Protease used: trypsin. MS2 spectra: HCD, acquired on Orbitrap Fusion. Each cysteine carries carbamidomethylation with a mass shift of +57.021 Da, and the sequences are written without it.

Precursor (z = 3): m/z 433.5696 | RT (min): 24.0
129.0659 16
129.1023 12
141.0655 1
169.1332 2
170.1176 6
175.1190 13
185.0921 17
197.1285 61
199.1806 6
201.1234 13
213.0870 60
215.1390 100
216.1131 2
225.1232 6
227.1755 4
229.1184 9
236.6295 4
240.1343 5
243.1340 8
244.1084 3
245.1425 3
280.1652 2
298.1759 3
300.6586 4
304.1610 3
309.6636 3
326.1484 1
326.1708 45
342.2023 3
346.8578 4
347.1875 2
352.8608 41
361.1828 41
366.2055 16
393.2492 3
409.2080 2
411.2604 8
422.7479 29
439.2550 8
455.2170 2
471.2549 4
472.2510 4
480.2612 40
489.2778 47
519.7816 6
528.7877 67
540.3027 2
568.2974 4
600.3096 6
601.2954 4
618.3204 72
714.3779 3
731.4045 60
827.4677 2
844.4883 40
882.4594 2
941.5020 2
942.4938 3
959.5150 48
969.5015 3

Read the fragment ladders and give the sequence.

The precursor ion (m/z 433.5696, charge 3+) has a neutral mass of 1297.687 Da.

With water plus a proton (19.018) as the starting point, the y ladder from the C-terminus reads:
y1 175.1190: +156.1012 = R
y2 304.1610: +129.0420 = E
y3 361.1828: +57.0218 = G
y4 489.2778: +128.0950 = K
y5 618.3204: +129.0426 = E
y6 731.4045: +113.0841 = L/I
y7 844.4883: +113.0838 = L/I
y8 959.5150: +115.0267 = D
Taking the last y ion from MH+ leaves 339.18 = a stretch of undetermined residues

b-ion ladder, read starting at the N-terminus, from a single proton (1.007):
b2 243.1340: +242.1267 = a gap, perhaps E + L/I, or K + N
b4 455.2170: +212.0830 = a gap, perhaps D + P
b5 568.2974: +113.0804 = L/I

Between the cleavages of b 243.1340 and y 959.5150, by the precursor mass: 97.05 = P

Reading, N- to C-terminus: [242.1267 Da]PDLLEKGER (unresolved stretches are given as masses). L stands for leucine or isoleucine, which have the same mass.

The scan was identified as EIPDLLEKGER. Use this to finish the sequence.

Gap 242.1267 -> EI (242.127)
Peptide mass: 1297.688 Da (calculated).

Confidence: very high
Matched peaks: 175.1190 is y1; 304.1610 is y2; 361.1828 is y3; 489.2778 is y4; 245.1425 is y4++; 618.3204 is y5; 309.6636 is y5++; 731.4045 is y6; 366.2055 is y6++; 844.4883 is y7; 422.7479 is y7++; 959.5150 is y8; 480.2612 is y8++; 528.7877 is y9++; 352.8608 is y9+++; 243.1340 is b2; 455.2170 is b4; 568.2974 is b5; 472.2510 is y4-NH3; 236.6295 is y4-NH3++; 600.3096 is y5-H2O; 601.2954 is y5-NH3; 300.6586 is y5-H2O++; 714.3779 is y6-NH3; 827.4677 is y7-NH3; 941.5020 is y8-H2O; 942.4938 is y8-NH3; 471.2549 is y8-H2O++; 519.7816 is y9-H2O++; 225.1232 is b2-H2O; 215.1390 is a2; 540.3027 is a5; 185.0921 is int PD-CO; 199.1806 is int LL-CO; 201.1234 is int DL-CO; 213.0870 is int PD; 227.1755 is int LL; 229.1184 is int DL; 326.1708 is int IPD; 342.2023 is int DLL; 439.2550 is int IPDL